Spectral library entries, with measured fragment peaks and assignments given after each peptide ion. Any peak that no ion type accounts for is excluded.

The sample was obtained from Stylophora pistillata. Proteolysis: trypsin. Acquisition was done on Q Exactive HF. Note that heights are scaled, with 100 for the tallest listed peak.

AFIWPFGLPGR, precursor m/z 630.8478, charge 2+
743.42/100 (y7); 219.11/26 (b2); 929.50/19 (y8); 159.09/18 (immonium W); 372.21/17 (y7^2); 191.12/15 (a2)
332.20/14 (b3); 120.08/12 (immonium F); 329.19/9 (y3); 646.37/9 (y6); 175.12/9 (y1); 499.30/8 (y5)
518.27/6 (b4)
Conf.: 99%

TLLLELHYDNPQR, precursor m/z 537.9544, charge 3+
187.14/100 (a2); 792.36/40 (y6); 699.36/32 (y11^2); 215.14/32 (b2); 929.42/29 (y7); 136.08/28 (immonium Y)
465.21/27 (y7^2); 642.82/21 (y10^2); 514.27/17 (y4); 227.18/14 (internal LL); 629.30/14 (y5); 521.76/13 (y8^2)
175.12/13 (y1); 356.22/12 (internal LLE); 199.18/12 (internal LL-CO); 1042.51/10 (y8); 586.28/10 (y9^2); 1171.54/10 (y9)
243.13/8 (internal LE); 110.07/8 (immonium H); 400.23/6 (y3); 251.15/6 (internal LH); 577.27/6 (y9-H2O^2); 328.22/5 (b3)
101.07/5 (immonium Q); 380.19/3 (internal ELH); 493.28/3 (internal LELH)
Conf.: 99%

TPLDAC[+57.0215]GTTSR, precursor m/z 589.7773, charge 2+
867.36/100 (y8); 980.44/60 (y9); 752.33/52 (y7); 539.25/40 (y10^2); 681.29/39 (y6); 171.11/38 (a2)
521.27/29 (y5); 199.11/27 (b2); 175.12/25 (y1); 183.15/22 (internal PL-CO); 326.17/16 (internal PLD); 427.22/13 (b4)
211.14/11 (internal PL); 312.19/8 (b3); 294.18/7 (b3-H2O); 397.21/6 (internal PLDA); 1077.49/6 (y10); 580.77/6 (precursor-H2O^2)
363.20/5 (y3); 498.25/4 (b5); 158.09/4 (y1-NH3); 201.12/4 (internal LD-CO); 464.24/3 (y4); 181.10/3 (b2-H2O)
262.15/3 (y2); 229.12/3 (internal LD); 664.27/3 (y6-NH3); 157.11/3 (y1-H2O)
Conf.: 99%